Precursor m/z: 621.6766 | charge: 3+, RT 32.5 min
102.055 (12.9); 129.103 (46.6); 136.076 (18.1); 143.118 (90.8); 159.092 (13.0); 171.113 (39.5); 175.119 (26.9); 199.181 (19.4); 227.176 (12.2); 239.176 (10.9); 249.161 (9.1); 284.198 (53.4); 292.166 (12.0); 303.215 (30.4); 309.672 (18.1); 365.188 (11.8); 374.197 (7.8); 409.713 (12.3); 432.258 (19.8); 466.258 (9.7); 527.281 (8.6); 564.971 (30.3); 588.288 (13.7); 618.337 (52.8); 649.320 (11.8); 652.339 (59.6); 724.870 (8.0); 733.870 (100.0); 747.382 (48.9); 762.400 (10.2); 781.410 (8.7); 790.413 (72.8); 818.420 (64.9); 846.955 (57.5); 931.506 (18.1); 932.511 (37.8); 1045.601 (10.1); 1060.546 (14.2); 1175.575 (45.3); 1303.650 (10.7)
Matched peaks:
y1	175.12
y6	618.34
y6^2+	309.67
y7	747.38
y7^2+	374.20
y8	818.42
y8^2+	409.71
y9	931.51
y9^2+	466.26
b8	932.51
b9	1045.60
y7-H2O^2+	365.19
y14-NH3^2+	781.41
imm. E	102.06
Matches:
1. NLGEALRRIAEGAAMIR plus a sodium ion in place of a proton (+21.982 Da), site not determined	40%
Measured neutral mass: 1862.008 Da

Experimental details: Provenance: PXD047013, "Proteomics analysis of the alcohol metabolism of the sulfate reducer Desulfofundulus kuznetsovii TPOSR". The sample was sourced from Desulfofundulus sp. TPOSR. Conditions of this sample: strain: TPOSR (DSM 110707); genome: GCF_011393055.1; material: cells; treatment: lactate (20 mM) as electron donor; time: mid-exponential phase. Proteins were digested with trypsin. Measured on Orbitrap Exploris 480 (HCD).